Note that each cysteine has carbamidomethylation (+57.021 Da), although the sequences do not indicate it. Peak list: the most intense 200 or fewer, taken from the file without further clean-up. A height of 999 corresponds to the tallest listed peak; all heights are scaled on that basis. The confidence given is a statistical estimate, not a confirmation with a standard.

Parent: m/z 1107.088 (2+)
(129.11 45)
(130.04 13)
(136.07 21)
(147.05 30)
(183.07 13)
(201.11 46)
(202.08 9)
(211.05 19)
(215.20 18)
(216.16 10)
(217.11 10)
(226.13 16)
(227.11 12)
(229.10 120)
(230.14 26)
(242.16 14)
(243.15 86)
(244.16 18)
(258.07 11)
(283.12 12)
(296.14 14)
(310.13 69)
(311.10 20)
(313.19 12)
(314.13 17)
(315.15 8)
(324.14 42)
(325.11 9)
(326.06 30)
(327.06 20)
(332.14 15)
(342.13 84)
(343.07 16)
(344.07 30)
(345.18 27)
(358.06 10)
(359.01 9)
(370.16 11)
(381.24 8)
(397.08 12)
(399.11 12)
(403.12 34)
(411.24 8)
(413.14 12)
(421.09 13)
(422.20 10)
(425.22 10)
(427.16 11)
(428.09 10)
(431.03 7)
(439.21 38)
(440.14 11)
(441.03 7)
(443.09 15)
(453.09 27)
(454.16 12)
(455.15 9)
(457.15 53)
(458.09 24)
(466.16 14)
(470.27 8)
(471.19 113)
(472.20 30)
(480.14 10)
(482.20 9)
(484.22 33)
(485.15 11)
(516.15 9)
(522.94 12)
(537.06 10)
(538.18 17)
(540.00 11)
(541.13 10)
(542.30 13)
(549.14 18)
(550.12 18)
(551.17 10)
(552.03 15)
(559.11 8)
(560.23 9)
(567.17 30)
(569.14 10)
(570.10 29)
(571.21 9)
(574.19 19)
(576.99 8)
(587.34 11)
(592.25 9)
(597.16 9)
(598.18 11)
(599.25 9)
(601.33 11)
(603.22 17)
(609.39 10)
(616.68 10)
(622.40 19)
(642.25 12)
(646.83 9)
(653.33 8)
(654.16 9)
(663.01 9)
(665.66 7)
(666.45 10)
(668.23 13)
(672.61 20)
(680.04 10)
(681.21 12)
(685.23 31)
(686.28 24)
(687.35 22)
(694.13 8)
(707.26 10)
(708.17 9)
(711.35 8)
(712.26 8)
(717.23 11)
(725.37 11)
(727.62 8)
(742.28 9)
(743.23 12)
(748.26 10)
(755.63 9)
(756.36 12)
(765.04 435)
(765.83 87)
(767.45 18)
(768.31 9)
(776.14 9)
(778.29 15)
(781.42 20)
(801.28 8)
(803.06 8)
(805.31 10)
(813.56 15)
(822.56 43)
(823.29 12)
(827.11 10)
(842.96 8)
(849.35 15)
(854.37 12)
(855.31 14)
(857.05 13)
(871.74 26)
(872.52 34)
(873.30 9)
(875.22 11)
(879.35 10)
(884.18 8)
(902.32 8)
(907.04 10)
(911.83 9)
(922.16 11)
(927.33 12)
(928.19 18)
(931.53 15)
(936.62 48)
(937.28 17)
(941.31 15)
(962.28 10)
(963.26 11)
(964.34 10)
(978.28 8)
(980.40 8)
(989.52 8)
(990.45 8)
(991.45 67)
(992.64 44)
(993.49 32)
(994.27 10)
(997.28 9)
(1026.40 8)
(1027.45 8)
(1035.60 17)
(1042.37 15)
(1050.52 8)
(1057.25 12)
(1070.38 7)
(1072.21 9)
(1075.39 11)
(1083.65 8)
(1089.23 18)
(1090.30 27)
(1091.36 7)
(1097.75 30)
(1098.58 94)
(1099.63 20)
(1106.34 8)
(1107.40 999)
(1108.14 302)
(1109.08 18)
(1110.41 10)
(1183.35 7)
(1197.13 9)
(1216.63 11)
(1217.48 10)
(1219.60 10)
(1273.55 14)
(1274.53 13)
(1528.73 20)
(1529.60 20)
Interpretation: EVIEVDPSAGPKPLTIQEYK
P(correct): 99%
Modifications: none
Elemental formula: C100H161N23O33
Monoisotopic mass: 2212.1627 Da
Intensity explained: 29%
Bond coverage: 12 of 19
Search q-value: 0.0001
Marked peaks: 765.04 -> y_14(2+), 229.10 -> b_2, 471.19 -> b_4, 342.13 -> b_3, 310.13 -> y_2, 991.45 -> y_8, 936.62 -> y_17(2+), 201.11 -> a_2, 129.11 -> y_1-18, 992.64 -> y_8 13C, 822.56 -> y_15(2+), 324.14 -> b_3-18, 439.21 -> y_3, 685.23 -> b_6, 567.17 -> y_4, 472.20 -> b_4 13C, 147.05 -> y_1, 453.09 -> b_4-18, 136.07 -> imm. Y, 781.42 -> y_6, 1528.73 -> y_14, 1529.60 -> y_14 13C, 211.05 -> b_2-18, 314.13 -> a_3, 542.30 -> a_5, 440.14 -> y_3 13C, 1216.63 -> y_10, 1217.48 -> y_10 13C

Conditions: The study covers Drosophila melanogaster and Homo sapiens. Experimental condition: strain: S2. Cleavage enzyme: trypsin. Spectra from Orbitrap Fusion. Fragment masses are of low resolution, good to about 0.5 m/z.